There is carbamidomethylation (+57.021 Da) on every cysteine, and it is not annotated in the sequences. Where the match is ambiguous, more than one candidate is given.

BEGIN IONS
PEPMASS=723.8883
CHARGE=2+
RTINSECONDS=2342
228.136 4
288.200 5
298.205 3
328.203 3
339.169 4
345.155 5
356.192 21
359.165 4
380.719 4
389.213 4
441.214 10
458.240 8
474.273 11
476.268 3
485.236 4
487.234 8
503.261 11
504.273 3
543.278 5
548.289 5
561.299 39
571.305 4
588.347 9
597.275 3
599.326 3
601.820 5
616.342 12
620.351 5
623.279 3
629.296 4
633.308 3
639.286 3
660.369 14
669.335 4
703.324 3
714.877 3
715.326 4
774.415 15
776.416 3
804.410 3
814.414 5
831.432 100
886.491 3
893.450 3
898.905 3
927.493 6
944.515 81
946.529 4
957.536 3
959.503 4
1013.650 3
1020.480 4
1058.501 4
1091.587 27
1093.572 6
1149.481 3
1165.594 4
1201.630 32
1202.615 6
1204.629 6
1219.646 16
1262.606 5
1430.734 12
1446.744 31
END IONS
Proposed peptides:
1. LNQFLGNVSADIR (confident, 99%)
PTMs: none | Precursor error: -0.4 ppm | From protein: Phytoene desaturase (SAMN05444388_10339, A0A1M5KE73) | Residues: 160-172 | Measured neutral mass: 1445.762 Da | Order not shown by the fragments: L1-N2, A10-D11, I12-R13
Peak labels: b2 (228.136); y2 (288.200); a3 (328.203); b3-NH3 (339.169); b3 (356.192); y4 (474.273); b4 (503.261); y5 (561.299); a5 (588.347); b5-NH3 (599.326); y11-NH3^2 (601.820); b5 (616.342); y6 (660.369); p-H2O^2 (714.877); y7 (774.415); y8-NH3 (814.414); y8 (831.432); b8 (886.491); y9-NH3 (927.493); y9 (944.515); y10 (1091.587); y11-H2O (1201.630); y11-NH3 (1202.615); y11 (1219.646)

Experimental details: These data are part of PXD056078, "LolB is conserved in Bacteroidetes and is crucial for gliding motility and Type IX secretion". The sample was taken from Flavobacterium johnsoniae. The protease here was trypsin. The spectra were recorded on timsTOF Pro.